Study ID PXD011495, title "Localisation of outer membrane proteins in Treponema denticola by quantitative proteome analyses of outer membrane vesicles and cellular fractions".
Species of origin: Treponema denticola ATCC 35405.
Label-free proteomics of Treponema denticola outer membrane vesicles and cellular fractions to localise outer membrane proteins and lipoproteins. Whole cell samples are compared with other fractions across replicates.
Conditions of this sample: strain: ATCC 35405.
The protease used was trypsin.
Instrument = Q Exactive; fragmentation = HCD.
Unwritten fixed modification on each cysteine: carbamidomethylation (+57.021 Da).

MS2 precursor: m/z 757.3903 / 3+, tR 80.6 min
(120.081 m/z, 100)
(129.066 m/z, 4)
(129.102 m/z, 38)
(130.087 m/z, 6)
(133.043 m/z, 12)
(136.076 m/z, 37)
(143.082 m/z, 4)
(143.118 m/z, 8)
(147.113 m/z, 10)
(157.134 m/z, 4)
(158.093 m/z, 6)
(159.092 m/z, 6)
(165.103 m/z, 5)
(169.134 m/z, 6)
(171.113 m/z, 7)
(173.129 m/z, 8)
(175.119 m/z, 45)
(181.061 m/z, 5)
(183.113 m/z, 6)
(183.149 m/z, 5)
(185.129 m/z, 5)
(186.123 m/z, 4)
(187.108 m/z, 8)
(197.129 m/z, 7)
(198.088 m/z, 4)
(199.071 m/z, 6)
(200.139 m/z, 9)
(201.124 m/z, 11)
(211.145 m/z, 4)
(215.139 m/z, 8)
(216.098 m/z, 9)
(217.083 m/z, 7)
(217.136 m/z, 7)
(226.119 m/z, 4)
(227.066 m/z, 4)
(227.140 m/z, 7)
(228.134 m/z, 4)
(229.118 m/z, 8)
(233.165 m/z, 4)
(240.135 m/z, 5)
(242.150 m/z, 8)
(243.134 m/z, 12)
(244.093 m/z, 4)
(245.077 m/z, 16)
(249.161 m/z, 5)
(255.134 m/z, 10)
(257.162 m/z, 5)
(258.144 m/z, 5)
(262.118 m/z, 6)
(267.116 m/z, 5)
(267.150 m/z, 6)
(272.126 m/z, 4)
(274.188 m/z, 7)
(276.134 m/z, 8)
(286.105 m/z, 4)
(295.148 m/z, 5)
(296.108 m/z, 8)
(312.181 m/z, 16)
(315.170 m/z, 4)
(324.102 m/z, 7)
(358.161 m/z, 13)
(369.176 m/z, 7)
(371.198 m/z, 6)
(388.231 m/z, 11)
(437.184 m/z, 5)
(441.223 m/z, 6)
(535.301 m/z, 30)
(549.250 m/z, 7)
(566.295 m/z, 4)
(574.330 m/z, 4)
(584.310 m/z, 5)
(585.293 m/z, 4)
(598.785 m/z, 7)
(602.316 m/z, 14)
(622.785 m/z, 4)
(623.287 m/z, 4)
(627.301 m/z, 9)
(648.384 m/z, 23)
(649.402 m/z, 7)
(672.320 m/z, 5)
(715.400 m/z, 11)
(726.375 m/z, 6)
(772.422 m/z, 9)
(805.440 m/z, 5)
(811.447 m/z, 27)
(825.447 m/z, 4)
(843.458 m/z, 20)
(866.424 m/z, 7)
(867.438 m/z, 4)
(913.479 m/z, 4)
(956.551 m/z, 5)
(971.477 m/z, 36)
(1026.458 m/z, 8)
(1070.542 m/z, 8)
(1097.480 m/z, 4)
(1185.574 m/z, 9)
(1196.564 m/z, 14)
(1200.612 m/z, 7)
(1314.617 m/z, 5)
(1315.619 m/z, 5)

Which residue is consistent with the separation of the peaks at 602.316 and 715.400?
A gap of 113.084 fits leucine or isoleucine (L/I), residue mass 113.084.

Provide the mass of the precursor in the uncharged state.
The m/z less the proton mass (1.00728), all multiplied by 3, is 2269.149 Da.

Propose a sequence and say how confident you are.
KADSTVIGALEDVCYLFNVR (very high)

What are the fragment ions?
120.081 (immonium F) | 175.119 (y1) | 136.076 (immonium Y) | 971.477 (y7) | 535.301 (y4) | 811.447 (y6) | 648.384 (y5) | 843.458 (b9) | 245.077 (ED internal) | 602.316 (b6) | 358.161 (LED internal) | 133.043 (immonium C(cam)) | 243.134 (LE internal) | 388.231 (y3) | 201.124 (TV internal) | 715.400 (b7) | 772.422 (b8) | 1185.574 (y9) | 200.139 (b2) | 1070.542 (y8) | 143.118 (IG-CO internal) | 296.108 (CY-CO internal) | 215.139 (LE-CO internal) | 173.129 (TV-CO internal) | 242.150 (IGA internal) | 217.083 (ED-CO internal) | 1200.612 (b12) | 171.113 (IG internal) | 324.102 (CY internal) | 274.188 (y2) | 158.093 (y1-NH3) | 262.118 (FN internal) | 183.113 (b2-NH3) | 437.184 (CYL internal) | 956.551 (b10) | 1315.619 (y10 isotope) | 185.129 (AL internal) | 257.162 (y2-NH3) | 1314.617 (y10) | 584.310 (b6-H2O) | 585.293 (b6-NH3) | 825.447 (b9-H2O) | 157.134 (AL-CO internal) | 129.066 (GA internal) | 227.066 (ED-H2O internal) | 315.170 (b3)